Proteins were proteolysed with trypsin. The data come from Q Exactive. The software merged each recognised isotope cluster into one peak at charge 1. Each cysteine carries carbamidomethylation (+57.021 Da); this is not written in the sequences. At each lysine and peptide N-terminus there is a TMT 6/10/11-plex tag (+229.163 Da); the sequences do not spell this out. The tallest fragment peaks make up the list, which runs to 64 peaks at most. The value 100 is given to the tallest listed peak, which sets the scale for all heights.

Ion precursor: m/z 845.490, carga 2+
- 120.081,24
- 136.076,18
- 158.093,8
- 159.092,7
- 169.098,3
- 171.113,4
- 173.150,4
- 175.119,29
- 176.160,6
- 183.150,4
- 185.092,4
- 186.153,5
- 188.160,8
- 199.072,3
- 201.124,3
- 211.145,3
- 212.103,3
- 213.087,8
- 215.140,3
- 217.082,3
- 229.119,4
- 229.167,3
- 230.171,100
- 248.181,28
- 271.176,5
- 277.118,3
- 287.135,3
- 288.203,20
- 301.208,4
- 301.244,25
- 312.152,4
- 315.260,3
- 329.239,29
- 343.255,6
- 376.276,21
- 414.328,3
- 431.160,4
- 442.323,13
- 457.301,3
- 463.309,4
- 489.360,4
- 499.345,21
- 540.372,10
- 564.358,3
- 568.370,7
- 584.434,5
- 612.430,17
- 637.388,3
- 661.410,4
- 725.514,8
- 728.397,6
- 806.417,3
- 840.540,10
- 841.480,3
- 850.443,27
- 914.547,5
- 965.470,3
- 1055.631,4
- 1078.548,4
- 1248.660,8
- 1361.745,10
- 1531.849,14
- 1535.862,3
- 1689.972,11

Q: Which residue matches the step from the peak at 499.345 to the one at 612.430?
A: The distance between the peaks is 113.085, which fits the residue mass of leucine or isoleucine (L/I), 113.084.

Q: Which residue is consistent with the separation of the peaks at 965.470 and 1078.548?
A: The step is 113.078; leucine or isoleucine (L/I) has residue mass 113.084 and matches it.

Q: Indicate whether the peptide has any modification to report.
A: No, there is none to report.

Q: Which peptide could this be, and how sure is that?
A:
  VLGIIDTNAFEIR	0.99

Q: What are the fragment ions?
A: imm F (120.081) | y1-NH3+ (158.093) | int(LG) (171.113) | y1+ (175.119) | int(DT-H2O) (199.072) | int(ID-CO) (201.124) | int(DT) (217.082) | int(ID) (229.119) | whole tag (230.171) | y2-NH3+ (271.176) | int(FE) (277.118) | int(TNA) (287.135) | y2+ (288.203) | a1+ (301.244) | b1+ (329.239) | a2+ (414.328) | b2+ (442.323) | b3+ (499.345) | a4+ (584.434) | b4+ (612.430) | b5+ (725.514) | b6+ (840.540) | y7+ (850.443) | y8+ (965.470) | b8+ (1055.631) | y9+ (1078.548) | y11+ (1248.660) | y12+ (1361.745) | parent+ (1689.972)

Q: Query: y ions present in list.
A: y1, y2, y7, y8, y9, y11 and y12.

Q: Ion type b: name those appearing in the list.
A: b1, b2, b3, b4, b5, b6 and b8.